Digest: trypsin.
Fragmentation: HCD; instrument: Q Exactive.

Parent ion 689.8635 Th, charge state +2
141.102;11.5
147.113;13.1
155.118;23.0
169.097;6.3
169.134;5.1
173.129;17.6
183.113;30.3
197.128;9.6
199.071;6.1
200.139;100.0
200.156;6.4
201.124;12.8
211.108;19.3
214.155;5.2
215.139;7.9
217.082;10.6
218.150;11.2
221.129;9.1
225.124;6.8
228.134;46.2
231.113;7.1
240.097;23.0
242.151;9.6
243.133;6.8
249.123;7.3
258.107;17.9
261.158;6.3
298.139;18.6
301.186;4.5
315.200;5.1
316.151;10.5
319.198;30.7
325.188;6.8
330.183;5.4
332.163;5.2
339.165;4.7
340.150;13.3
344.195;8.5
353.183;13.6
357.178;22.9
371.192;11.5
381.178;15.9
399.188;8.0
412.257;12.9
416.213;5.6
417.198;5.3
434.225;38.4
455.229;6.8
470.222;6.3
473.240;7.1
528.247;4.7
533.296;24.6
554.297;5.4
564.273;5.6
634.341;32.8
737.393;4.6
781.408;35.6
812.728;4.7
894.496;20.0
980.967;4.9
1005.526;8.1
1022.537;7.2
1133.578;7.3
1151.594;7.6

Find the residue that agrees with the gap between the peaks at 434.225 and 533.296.
Between the peaks lies a gap of 99.071, matching valine (V), for which the residue mass is 99.068.

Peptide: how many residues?
12 amino acid residues.

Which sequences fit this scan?
NLEQLFTVDTAK, 0.99

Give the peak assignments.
[(147.113, "y1"), (218.150, "y2"), (319.198, "y3"), (434.225, "y4"), (533.296, "y5"), (634.341, "y6"), (781.408, "y7"), (894.496, "y8"), (1151.594, "y10"), (228.134, "b2"), (357.178, "b3"), (201.124, "y2-NH3"), (301.186, "y3-H2O"), (416.213, "y4-H2O"), (417.198, "y4-NH3"), (1005.526, "y9-NH3"), (1133.578, "y10-H2O"), (211.108, "b2-NH3"), (339.165, "b3-H2O"), (340.150, "b3-NH3"), (200.139, "a2"), (199.071, "internal DT-H2O"), (214.155, "internal QL-CO"), (215.139, "internal LE-CO"), (217.082, "internal DT"), (221.129, "internal FT-CO"), (225.124, "internal LE-H2O"), (231.113, "internal FT-H2O"), (240.097, "internal EQ-H2O"), (242.151, "internal QL"), (243.133, "internal LE"), (249.123, "internal FT"), (258.107, "internal EQ"), (261.158, "internal LF"), (298.139, "internal TVD-H2O"), (316.151, "internal TVD"), (353.183, "internal LEQ-H2O"), (371.192, "internal LEQ")]

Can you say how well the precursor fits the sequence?
theoretical_mz=689.8643; error=-1.1 ppm.

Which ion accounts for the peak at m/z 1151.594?
m/z 1151.594 is y10: the last 10 residues (EQLFTVDTAK), charge 1+.

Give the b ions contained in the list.
b2 and b3.

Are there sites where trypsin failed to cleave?
None present.